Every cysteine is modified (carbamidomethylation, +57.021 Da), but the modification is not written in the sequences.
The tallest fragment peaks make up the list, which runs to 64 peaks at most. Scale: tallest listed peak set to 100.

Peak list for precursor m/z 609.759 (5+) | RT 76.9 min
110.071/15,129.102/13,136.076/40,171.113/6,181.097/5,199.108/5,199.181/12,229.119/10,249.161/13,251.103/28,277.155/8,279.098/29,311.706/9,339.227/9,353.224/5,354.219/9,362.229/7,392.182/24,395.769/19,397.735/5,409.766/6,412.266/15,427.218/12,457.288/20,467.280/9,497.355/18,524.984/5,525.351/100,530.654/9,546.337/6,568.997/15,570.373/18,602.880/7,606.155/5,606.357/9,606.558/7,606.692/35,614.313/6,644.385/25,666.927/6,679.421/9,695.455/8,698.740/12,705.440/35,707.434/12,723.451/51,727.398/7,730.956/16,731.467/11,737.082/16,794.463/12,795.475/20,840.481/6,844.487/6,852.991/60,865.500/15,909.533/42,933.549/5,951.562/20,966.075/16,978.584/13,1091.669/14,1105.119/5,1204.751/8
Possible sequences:
1. IRAALPTIDYLIDEGAKIILASHLGRPK: 99%
Modified residues: none
Calculated mass: 3043.7546 Da
Share of listed intensity explained: 91%
Cleavages seen: 20 of 27
Order taken from the database: I1-A4, G15-A16, G25-K28
Peak labels: imm(H) 110.071, y1-H2O 129.102, imm(Y) 136.076, internal LG 171.113, internal PT-H2O 181.097, internal PT 199.108, internal ID 229.119, internal YL-CO 249.161, internal DY-CO 251.103, internal YL 277.155, internal DY 279.098, b6++ 311.706, b7-H2O++ 353.224, y6++ 354.219, b7++ 362.229, internal IDY 392.182, y7++ 397.735, b8-H2O++ 409.766, b4 412.266, internal PTID 427.218, y4 457.288, b9-H2O++ 467.280, a5 497.355, b5 525.351, y15+++ 530.654, y10++ 546.337, y16+++ 568.997, y5 570.373, y11++ 602.880, p-H2O^5 606.155, p-NH3^5 606.357, p-NH3^5 isotope 606.558, y17+++ 606.692, y18+++ 644.385, y12++ 666.927, a7 695.455, y19+++ 698.740, b7-H2O 705.440, y6 707.434, b7 723.451, y14++ 730.956, y20+++ 737.082, y7 794.463, y15++ 795.475, y16++ 852.991, y8 865.500, y17++ 909.533, b9-H2O 933.549, b9 951.562, y18++ 966.075, y9 978.584, y10 1091.669, y20++ 1105.119, y11 1204.751

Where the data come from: Digest: trypsin. Instrument used: Orbitrap Exploris 480. Fragmentation used: HCD.